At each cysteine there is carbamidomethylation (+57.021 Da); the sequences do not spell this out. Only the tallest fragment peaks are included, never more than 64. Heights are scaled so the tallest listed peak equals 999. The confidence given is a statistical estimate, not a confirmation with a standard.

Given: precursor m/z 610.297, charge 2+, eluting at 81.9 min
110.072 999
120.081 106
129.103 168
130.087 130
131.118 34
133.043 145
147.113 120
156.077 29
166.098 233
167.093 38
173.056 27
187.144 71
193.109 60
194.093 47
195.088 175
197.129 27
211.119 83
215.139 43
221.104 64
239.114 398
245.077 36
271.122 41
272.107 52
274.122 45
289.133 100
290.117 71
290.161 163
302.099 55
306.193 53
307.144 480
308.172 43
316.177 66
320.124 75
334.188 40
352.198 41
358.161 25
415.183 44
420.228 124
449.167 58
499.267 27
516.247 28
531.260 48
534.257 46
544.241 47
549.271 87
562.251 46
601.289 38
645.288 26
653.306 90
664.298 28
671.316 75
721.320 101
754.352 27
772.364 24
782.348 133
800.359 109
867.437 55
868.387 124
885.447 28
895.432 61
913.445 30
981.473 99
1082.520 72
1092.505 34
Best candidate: HTLFGDELCK (confident, 99%)
Mods: only the fixed ones; Formula: C53H82N14O17S; Intensity explained: 78%; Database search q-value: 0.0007; Protein: Albumin (ALB, P02769); Cleavage: one end was not made by the enzyme
Identified fragments: y1 at 147.11; y2 at 307.14; y3 at 420.23; y4 at 549.27; y5 at 664.30; y6 at 721.32; y7 at 868.39; y8 at 981.47; y9 at 1082.52; b2 at 239.11; b3 at 352.20; b4 at 499.27; b6 at 671.32; b7 at 800.36; b8 at 913.45; y1-H2O at 129.10; y1-NH3 at 130.09; y2-H2O at 289.13; y2-NH3 at 290.12; y4-H2O at 531.26; b2-H2O at 221.10; b3-H2O at 334.19; b6-H2O at 653.31; b7-H2O at 782.35; b8-H2O at 895.43; a2 at 211.12; a7 at 772.36; a8 at 885.45; precursor-H2O^2+ at 601.29; internal GD at 173.06; internal TL-CO at 187.14; internal TL-H2O at 197.13; internal TL at 215.14; internal DE at 245.08; internal LC at 274.12; internal GDE at 302.10; internal FGD at 320.12; internal DEL at 358.16; internal GDEL at 415.18; internal FGDE at 449.17; Imm-H at 110.07; Imm-F at 120.08; Imm-C(cam) at 133.04

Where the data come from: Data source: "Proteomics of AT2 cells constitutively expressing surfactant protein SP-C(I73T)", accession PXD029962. Taxonomy: Mus musculus. Sample details: strain: C57BL/6J; material: isolated lung alveolar type 2 cells; genotype: Sftpc I73T knock-in with Emc3 deletion in AT2 cells (I73T/CreERT;Emc3 flox/flox). Protease for the digest: trypsin. Precursors were fragmented using HCD; instrument: Q Exactive HF.